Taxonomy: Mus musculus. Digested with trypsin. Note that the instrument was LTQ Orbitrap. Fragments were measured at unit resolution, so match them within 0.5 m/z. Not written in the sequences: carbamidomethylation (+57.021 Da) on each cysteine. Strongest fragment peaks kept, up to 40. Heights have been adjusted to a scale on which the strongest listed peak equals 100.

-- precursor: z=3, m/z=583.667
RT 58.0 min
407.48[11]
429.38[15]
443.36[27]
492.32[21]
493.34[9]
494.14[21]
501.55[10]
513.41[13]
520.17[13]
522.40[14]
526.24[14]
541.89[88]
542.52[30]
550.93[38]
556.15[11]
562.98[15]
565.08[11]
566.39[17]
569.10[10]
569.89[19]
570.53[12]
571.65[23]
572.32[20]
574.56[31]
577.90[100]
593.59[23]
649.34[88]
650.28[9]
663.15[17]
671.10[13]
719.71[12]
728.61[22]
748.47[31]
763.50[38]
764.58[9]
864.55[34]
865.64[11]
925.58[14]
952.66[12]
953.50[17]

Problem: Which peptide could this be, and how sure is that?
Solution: LR[Label:13C(6)]DEEVHTGLGELLR[Label:13C(6)], probability 0.90

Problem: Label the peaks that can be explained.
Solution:
m/z 577.90: prec-H2O+++
m/z 649.34: b(5)+
m/z 550.93: y(10)++
m/z 763.50: y(7)+
m/z 864.55: y(8)+
m/z 748.47: b(6)+
m/z 443.36: b(7)++
m/z 728.61: b(13)++ or y(13)-H2O++
m/z 569.89: b(10)-H2O++
m/z 522.40: b(9)++
m/z 513.41: b(9)-H2O++
m/z 865.64: y(8)+ 13C
m/z 501.55: y(9)++
m/z 764.58: y(7)+ 13C
m/z 650.28: b(5)+ 13C

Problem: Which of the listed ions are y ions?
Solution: y7, y8, y9 and y10.

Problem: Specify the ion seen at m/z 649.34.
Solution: At m/z 649.34: b(5)+, corresponding to the first 5 residues (LRDEE), charge 1+.